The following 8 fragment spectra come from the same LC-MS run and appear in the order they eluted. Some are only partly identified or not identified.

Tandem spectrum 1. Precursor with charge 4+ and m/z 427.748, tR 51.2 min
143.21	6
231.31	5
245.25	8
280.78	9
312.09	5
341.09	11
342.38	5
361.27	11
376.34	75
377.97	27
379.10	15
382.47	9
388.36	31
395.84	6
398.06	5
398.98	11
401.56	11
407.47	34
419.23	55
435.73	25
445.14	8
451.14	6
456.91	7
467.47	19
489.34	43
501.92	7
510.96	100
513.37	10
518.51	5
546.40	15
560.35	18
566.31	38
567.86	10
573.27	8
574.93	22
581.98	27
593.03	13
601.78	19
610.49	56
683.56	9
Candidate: (+229.16)-MQAQSHLHGIK(+229.16)
Estimated confidence: 99%
Also possible: none in contention
PTMs: a TMT 6/10/11-plex tag on the N-terminus and a TMT 6/10/11-plex tag on K11; Theoretical neutral mass: 1706.9656 Da; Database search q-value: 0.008; Species: Mus musculus; Stretches of unproven order: Q2-A3, G9-I10
Interpreted peaks:
341.09,y7^3
342.38,y4^2
361.27,b1
376.34,y1
388.36,b5^2
398.98,y5^2
407.47,y9^3 or b9^3
456.91,b6^2
467.47,y6^2
489.34,b2 or y2
501.92,y7-18^2
510.96,y7^2
513.37,b7^2
546.40,y3
560.35,b3
574.93,y8^2
581.98,b8^2
610.49,b9^2 or y9^2
683.56,y4

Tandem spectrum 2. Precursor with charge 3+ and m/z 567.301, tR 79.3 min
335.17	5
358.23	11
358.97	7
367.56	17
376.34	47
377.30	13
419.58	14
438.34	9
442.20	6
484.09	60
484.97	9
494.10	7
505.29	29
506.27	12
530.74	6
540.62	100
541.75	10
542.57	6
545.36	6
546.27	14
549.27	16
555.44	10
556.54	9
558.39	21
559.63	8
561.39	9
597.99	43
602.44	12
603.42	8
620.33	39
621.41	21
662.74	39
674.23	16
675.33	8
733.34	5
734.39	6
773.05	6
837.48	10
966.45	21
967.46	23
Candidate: (+229.16)-TDVEYELDEK(+229.16) with an M+1 precursor
Estimated confidence: 99%
Also possible: none in contention
PTMs: a TMT 6/10/11-plex tag on the N-terminus and a TMT 6/10/11-plex tag on K10; Theoretical neutral mass: 1697.8765 Da; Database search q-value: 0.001; Stretches of unproven order: T1-V3
Interpreted peaks:
358.23,y1-18
376.34,y1
377.30,y1 isotope
484.09,b6^2
505.29,y2
506.27,y2 isotope
540.62,b7^2
545.36,b3
597.99,b8^2
620.33,y3
621.41,y3 isotope
662.74,b9^2
674.23,b4
675.33,b4 isotope
733.34,y4
837.48,b5
966.45,b6

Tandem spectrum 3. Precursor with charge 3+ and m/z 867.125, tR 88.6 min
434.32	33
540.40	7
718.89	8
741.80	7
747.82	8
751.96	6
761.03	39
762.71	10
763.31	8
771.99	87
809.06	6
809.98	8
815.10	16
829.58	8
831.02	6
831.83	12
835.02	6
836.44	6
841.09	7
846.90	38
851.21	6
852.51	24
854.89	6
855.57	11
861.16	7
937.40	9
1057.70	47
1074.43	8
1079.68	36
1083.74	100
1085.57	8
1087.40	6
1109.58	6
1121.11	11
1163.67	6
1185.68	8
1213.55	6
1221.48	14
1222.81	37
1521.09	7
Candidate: (+229.16)-EATQAVLDK(+229.16)PETLSSDASTR with a sodium ion in place of a proton (+21.982 Da); the site is not settled
Estimated confidence: 40%
Also possible: none in contention
Interpreted peaks:
434.32,y4
747.82,y19^3
751.96,y12-18^2
761.03,y12^2
829.58,b6 or y13^2
831.83,b11^2
836.44,y8
937.40,y9
1079.68,b8
1083.74,b16^2
1085.57,y18^2
1121.11,y19^2
1163.67,y11
1213.55,b19^2
1521.09,y12

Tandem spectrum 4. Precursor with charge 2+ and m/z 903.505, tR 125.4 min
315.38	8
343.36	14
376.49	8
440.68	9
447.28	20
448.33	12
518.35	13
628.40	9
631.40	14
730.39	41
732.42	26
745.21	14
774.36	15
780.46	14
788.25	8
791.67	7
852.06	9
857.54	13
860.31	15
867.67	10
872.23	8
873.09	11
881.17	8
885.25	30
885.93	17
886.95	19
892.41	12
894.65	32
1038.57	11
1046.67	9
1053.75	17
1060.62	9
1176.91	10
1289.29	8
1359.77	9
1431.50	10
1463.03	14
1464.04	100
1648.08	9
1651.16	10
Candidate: (+229.16)-LPMGMTAENLAAK(+229.16) with an M+1 precursor
Estimated confidence: 75%
Also possible: (+229.16)-LPMGMTAEN(+0.98)LAAK(+229.16) (10%)
Deamidation and a 13C precursor both add about 1 Da.
Species: Mus musculus
Interpreted peaks under the best match:
315.38,a1
343.36,b1
376.49,y1
447.28,y2
518.35,y3
628.40,b4
631.40,y4
745.21,y5
857.54,y6-17
860.31,b6
1046.67,y8
1060.62,b8

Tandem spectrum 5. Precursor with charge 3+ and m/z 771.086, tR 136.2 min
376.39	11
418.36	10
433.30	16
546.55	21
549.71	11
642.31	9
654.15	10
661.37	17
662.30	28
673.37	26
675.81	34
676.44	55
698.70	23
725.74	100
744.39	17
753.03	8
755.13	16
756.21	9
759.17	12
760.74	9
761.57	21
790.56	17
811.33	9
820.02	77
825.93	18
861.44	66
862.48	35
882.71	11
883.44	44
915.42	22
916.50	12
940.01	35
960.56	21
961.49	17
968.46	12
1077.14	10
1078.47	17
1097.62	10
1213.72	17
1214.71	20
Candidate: unidentified

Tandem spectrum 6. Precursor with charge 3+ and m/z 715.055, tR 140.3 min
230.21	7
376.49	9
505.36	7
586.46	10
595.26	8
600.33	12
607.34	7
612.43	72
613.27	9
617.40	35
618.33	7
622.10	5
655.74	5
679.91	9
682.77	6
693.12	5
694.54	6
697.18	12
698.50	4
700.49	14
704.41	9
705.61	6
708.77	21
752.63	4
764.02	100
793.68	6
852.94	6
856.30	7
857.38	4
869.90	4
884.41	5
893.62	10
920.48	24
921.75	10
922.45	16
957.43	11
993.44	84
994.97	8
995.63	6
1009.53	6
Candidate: (+229.16)-AMYLPDTLSPADQLK(+229.16), carrying a sodium ion in place of a proton (+21.982 Da) at an undetermined site
Estimated confidence: 90%
Also possible: none in contention
Species: Mus musculus
Interpreted peaks:
376.49,y1
505.36,y7^2
595.26,b3
600.33,y3-17
612.43,y9^2
617.40,y3
618.33,y3 isotope
764.02,b12^2
856.30,y13^2
884.41,b14^2
920.48,b6
921.75,y14^2
922.45,y6
1009.53,y7

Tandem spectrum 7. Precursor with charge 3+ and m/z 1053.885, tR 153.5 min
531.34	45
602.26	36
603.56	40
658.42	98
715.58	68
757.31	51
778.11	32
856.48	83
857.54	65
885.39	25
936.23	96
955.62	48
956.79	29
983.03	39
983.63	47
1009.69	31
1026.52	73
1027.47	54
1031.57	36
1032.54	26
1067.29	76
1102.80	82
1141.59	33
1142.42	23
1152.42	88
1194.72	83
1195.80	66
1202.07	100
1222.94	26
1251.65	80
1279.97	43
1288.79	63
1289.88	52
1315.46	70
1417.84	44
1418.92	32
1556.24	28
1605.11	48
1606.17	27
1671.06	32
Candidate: (+229.16)-VSDAISTQYPVVDHEFDAVVVGAGGAGLR with an M+1 precursor
Estimated confidence: 85%
Also possible: none in contention
PTMs: a TMT 6/10/11-plex tag on the N-terminus; Theoretical neutral mass: 3157.6247 Da; Species: Mus musculus; Stretches of unproven order: V1-D3, S6-Q8, P10-D13, G24-R29
Interpreted peaks:
531.34,b3
602.26,b4
658.42,y8
715.58,b5
757.31,y9
778.11,y16^2
856.48,y10
885.39,y18^2 or b7-18
936.23,b15^2
955.62,y11
956.79,y11 isotope
983.03,y20^2
1009.69,b16^2
1026.52,y12
1027.47,y12 isotope
1031.57,b8
1032.54,b8 isotope
1067.29,b17^2
1102.80,b18^2
1141.59,y13
1142.42,y13 isotope
1152.42,b19^2
1194.72,b9
1195.80,b9 isotope
1202.07,b20^2
1222.94,y24^2
1279.97,b22^2
1288.79,y14
1289.88,y14 isotope
1315.46,b23^2
1417.84,y15
1418.92,y15 isotope

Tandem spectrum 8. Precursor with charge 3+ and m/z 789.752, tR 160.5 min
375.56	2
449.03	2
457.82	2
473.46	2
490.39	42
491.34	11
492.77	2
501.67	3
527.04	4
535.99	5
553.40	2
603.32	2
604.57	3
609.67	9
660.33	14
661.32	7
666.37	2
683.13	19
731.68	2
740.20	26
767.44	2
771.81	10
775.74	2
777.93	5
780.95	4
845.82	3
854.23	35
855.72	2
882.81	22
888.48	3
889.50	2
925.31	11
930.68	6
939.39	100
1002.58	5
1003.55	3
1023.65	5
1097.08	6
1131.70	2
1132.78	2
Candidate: (+229.16)-SVHITFSSFENVEGLPAFR with an M+1 precursor
Estimated confidence: 70%
Also possible: (+229.16)-SVHITFSSFEN(+0.98)VEGLPAFR (30%)
Deamidation and a 13C precursor both add about 1 Da.
Species: Mus musculus
Interpreted peaks under the best match:
457.82,b6^2
490.39,y4
491.34,y4 isotope
553.40,b3
603.32,y5
609.67,b9-18^2
660.33,y6
661.32,y6 isotope
666.37,b4
683.13,b10^2
740.20,b11^2
767.44,b5
854.23,b13^2
882.81,b14^2
888.48,y8
889.50,y8 isotope
939.39,b15^2
1002.58,y9
1003.55,y9 isotope
1131.70,y10

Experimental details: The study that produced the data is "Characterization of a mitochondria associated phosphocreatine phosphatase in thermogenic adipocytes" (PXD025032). The sample analysed here came from Mus musculus. Enzyme used for proteolysis: trypsin. Instrument: Orbitrap Fusion Lumos, CID. Fragment tolerance: 0.5 m/z.